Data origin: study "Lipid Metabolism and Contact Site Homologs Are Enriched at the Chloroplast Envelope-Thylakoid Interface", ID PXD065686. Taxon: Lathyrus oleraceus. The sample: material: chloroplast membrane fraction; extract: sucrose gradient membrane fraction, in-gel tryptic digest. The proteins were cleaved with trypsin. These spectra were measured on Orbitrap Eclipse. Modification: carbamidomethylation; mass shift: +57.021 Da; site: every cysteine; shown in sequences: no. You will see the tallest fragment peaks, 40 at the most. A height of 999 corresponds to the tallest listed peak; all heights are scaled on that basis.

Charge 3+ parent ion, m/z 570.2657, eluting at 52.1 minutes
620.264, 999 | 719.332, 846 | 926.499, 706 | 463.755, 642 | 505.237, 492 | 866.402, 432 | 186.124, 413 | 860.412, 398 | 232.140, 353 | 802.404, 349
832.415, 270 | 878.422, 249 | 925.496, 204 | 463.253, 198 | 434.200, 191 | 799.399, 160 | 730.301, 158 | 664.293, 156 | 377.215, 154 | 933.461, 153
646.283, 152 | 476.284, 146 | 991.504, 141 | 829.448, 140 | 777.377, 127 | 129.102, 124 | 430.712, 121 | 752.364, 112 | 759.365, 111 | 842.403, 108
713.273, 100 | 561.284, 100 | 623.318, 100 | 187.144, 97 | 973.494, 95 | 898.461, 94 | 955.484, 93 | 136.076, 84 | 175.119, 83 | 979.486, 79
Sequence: SNDADNLINEM[+15.9949]VTTR - good, 90%
Modified residues: oxidation on M11; Matched intensity: 18%; Cleavages seen: 7 of 14; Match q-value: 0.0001; From protein: Pentatricopeptide repeat-containing protein (KIW84_041768, A0A9D5APR3); Taxon: Pisum sativum; Neutral mass: 1707.775 Da
Marked peaks:
866.402: y7+
802.404: y7-CH4SO+
730.301: b7+
377.215: y3+
476.284: y4+
752.364: y6+
713.273: b7-NH3+
623.318: y5+
175.119: y1+
979.486: y8+
Probably co-isolated: EKGGYEITIVDASDGR [z=3] - y2+ 232.140, y4+ 434.200, y5+ 505.237, y6+ 620.264, b6+ 664.293, y7+ 719.332, b7+ 777.377, y8+ 832.415, b8+ 878.422, y9+ 933.461, b9+ 991.504